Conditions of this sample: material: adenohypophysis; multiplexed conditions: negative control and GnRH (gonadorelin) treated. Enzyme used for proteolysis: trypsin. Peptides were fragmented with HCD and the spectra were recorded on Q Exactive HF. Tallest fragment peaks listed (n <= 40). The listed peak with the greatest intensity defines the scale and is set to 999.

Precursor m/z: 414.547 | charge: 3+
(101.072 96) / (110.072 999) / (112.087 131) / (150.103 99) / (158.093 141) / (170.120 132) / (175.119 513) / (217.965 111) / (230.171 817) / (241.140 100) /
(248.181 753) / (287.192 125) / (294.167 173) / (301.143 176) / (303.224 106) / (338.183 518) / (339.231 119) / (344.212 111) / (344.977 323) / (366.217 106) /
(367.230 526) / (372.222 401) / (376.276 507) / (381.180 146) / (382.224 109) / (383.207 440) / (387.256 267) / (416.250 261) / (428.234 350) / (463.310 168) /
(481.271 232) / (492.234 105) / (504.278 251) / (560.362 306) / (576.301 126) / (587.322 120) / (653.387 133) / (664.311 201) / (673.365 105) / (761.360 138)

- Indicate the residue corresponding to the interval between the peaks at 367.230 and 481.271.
  The residue matching the gap of 114.041 is asparagine (N), residue mass 114.043.

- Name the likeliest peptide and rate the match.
  [TMT6plex]-HNPC[Carbamidomethyl]ESLR (confidence 99%)

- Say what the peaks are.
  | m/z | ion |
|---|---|
| 110.072 | H immonium |
| 112.087 | R-NH3 immonium |
| 158.093 | y(1)-NH3 |
| 175.119 | y(1) |
| 230.171 | intact tag |
| 241.140 | b(2) 2+ |
| 339.231 | a(1) |
| 367.230 | b(1) |
| 381.180 | y(6) 2+ |
| 481.271 | b(2) |
| 504.278 | y(4) |
| 664.311 | y(5) |
| 761.360 | y(6) |

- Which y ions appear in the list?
  y1, y4, y5 and y6.